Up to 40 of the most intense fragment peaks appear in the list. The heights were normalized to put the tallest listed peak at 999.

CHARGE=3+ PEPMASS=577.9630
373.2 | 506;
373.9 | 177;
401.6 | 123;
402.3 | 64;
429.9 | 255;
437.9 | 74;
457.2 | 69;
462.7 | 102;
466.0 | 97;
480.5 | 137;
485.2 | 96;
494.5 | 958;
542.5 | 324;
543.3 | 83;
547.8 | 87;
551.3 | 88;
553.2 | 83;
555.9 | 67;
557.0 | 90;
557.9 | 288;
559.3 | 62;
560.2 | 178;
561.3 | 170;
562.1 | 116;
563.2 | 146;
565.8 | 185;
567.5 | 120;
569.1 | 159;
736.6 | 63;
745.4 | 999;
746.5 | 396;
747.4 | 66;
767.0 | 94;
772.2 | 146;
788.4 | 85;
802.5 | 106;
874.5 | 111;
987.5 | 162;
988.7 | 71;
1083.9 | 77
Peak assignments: y_7 745.4, y_8 874.5, y_8²⁺ 437.9, y_15²⁺ 767.0, y_16²⁺ 802.5, b_8²⁺ 373.2, b_9²⁺ 429.9, b_11²⁺ 542.5, a_6 559.3, y_9²⁺ or b_10²⁺ 494.5, y_9 or b_10 987.5, y_7 13C 746.5
Ranking: {"[Carbamidomethyl]-AADKSGSALEPSVESVK": "likely, 80%"}
Precursor neutral mass: 1730.867 Da

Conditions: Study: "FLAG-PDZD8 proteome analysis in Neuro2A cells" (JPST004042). The analysed material came from Mus musculus. The study identifies proteins that bind PDZD8 in mouse Neuro2A cells. The FLAG-PDZD8 complex was immunopurified from cells stably expressing FLAG-PDZD8 or a control vector, separated by SDS-PAGE and analysed by shotgun proteomics; proteins found in the control were subtracted. Cleaved with trypsin. Acquired on LTQ Orbitrap. Fragment masses are of low resolution, good to about 0.5 m/z.